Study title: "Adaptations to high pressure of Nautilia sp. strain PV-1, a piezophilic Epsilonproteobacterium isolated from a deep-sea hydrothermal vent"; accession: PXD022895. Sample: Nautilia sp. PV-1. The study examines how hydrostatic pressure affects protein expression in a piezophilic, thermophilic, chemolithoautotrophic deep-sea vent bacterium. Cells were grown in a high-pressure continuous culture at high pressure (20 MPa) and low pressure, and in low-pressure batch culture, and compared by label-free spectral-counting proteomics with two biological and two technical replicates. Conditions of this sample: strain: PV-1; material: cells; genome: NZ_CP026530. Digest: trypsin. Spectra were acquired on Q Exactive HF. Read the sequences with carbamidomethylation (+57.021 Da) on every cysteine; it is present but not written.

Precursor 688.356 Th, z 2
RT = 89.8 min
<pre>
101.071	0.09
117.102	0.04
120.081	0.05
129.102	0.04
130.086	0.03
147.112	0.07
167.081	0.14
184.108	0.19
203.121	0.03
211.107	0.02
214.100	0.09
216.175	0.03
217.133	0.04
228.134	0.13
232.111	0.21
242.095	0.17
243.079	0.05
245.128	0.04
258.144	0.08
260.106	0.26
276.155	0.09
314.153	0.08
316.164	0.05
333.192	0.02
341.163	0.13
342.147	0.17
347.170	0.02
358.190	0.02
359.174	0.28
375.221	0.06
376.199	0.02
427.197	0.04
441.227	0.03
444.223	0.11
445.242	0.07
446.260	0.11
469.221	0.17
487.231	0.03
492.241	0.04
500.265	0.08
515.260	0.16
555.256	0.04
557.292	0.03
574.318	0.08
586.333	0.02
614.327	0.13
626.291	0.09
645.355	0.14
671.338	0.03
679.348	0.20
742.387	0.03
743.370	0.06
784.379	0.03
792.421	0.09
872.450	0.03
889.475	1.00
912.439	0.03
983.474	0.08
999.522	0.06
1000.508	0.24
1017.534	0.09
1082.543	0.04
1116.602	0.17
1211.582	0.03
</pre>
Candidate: QMVQPFAE[+14.0157]AVNK
Confidence: 65%
Close rivals: n/a
Precursor neutral mass: 1374.697 Da
Assignments: 147.112 y1+ +K | 574.318 y5+ | 645.355 y6+ +A | 792.421 y7+ +F | 889.475 y8+ +P | 445.242 y8++ | 1017.534 y9+ +Q | 1116.602 y10+ +V | 260.106 b2+ +QM | 359.174 b3+ +V | 487.231 b4+ +Q | 129.102 y1-H2O+ | 130.086 y1-NH3+ | 557.292 y5-NH3+ | 872.450 y8-NH3+ | 999.522 y9-H2O+ | 1000.508 y9-NH3+ | 500.265 y9-H2O++ | 242.095 b2-H2O+ | 243.079 b2-NH3+ | 341.163 b3-H2O+ | 342.147 b3-NH3+ | 469.221 b4-H2O+ | 784.379 b7-H2O+ | 1211.582 b11-H2O+ | 101.071 a1+ | 232.111 a2+ | 679.348 precursor-H2O++ | 217.133 internal PF-CO | 228.134 internal VQ | 245.128 internal PF | 316.164 internal PFA | 444.223 internal QPFA | 120.081 immonium F